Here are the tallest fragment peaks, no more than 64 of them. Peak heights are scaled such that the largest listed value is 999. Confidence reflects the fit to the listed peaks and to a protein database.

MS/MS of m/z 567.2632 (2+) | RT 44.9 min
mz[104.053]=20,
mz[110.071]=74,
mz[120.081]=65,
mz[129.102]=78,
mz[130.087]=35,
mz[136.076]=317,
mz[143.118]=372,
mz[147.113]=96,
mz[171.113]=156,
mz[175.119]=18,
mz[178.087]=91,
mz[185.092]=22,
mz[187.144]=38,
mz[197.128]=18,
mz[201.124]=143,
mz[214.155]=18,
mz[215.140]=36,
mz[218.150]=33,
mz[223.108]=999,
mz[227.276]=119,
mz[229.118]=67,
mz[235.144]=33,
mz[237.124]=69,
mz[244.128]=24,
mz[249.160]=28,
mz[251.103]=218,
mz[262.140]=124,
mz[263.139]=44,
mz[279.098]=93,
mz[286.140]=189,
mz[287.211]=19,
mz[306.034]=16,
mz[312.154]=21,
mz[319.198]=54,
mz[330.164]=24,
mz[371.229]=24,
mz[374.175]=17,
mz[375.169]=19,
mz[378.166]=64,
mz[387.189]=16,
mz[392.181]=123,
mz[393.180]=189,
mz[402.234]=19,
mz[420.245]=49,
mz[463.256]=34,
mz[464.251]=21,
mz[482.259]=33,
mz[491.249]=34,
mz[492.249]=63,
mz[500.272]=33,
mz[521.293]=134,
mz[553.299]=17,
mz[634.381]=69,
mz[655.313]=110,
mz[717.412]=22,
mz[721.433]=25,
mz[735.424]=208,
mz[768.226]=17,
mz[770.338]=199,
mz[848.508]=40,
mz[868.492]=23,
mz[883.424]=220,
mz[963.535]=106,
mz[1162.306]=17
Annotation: 104.053 is M immonium | 129.102 is y1-H2O | 130.087 is y1-NH3 | 136.076 is Y immonium | 147.113 is y1 | 201.124 is internal-LD-CO | 223.108 is a2 | 229.118 is internal-LD | 235.144 is internal-YV-CO | 244.128 is y2-H2O | 251.103 is b2 | 262.140 is y2 | 263.139 is internal-YV | 279.098 is internal-DY | 375.169 is y3-H2O | 378.166 is internal-DYV | 392.181 is internal-YLD | 393.180 is y3 | 491.249 is internal-LDYV | 492.249 is y4 | 655.313 is y5 | 770.338 is y6 | 883.424 is y7
Suggested sequence: SYLDYVMDK
ID confidence: 0.99
Alternative assignments: -
Modifications: none | Calculated monoisotopic mass: 1132.5111 Da | Error: +0.7 ppm | Matched intensity: 58% | Bond coverage: 7 of 8 | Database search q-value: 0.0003 | Cleavage: one end was not made by the enzyme

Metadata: The digestion used trypsin. Note that fragmentation was by HCD.